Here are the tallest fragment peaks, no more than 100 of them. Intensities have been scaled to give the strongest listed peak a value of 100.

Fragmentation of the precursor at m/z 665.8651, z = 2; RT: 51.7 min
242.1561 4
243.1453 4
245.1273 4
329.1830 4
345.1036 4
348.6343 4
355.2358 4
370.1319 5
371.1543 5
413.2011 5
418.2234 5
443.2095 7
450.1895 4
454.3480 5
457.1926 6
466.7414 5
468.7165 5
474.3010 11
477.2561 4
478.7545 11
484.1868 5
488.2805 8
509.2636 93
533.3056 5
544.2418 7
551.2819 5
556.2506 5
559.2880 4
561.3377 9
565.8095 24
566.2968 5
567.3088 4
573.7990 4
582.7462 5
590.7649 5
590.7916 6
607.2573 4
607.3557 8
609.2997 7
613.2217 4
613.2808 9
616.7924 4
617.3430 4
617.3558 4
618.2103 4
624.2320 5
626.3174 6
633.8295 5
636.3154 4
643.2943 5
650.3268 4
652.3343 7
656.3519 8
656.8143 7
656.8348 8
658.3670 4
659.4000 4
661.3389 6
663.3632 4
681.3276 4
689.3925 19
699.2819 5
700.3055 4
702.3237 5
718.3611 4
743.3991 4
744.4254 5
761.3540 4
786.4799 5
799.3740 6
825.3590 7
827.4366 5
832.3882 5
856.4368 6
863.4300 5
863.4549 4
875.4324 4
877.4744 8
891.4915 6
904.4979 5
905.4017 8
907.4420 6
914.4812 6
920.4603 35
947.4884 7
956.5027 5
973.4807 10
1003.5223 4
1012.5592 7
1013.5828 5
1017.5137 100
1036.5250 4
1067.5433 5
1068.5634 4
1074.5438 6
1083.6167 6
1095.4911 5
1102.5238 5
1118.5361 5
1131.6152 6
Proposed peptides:
1. SLLPGC(pam)QSVISR (confident, 99%)
Mods: propionamide on C6
Elemental formula: C56H99N17O18S
Error: +6.1 ppm
Bonds covered: 8 of 11
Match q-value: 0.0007
Source protein: Persulfide dioxygenase ETHE1, mitochondrial (ETHE1, O95571)
Organism: Homo sapiens
Interpreted peaks: 1017.5137 y9; 509.2636 y9^2; 920.4603 y8; 565.8095 y10^2; 689.3925 y6; 474.3010 y4; 561.3377 y5; 956.5027 b9; 863.4300 y7; 245.1273 y2-NH3

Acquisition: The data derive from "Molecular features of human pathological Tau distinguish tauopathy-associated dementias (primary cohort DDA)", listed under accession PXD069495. Origin (species): Homo sapiens. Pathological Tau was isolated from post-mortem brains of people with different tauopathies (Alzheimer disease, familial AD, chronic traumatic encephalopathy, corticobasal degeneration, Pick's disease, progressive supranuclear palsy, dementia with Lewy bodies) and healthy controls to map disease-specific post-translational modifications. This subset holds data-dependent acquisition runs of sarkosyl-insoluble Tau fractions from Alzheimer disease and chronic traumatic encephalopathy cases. Conditions of this sample: material: cerebral cortex; clinical group: Alzheimer disease; extract: sarkosyl-insoluble fraction. Digested with trypsin. Spectrometer: timsTOF Pro.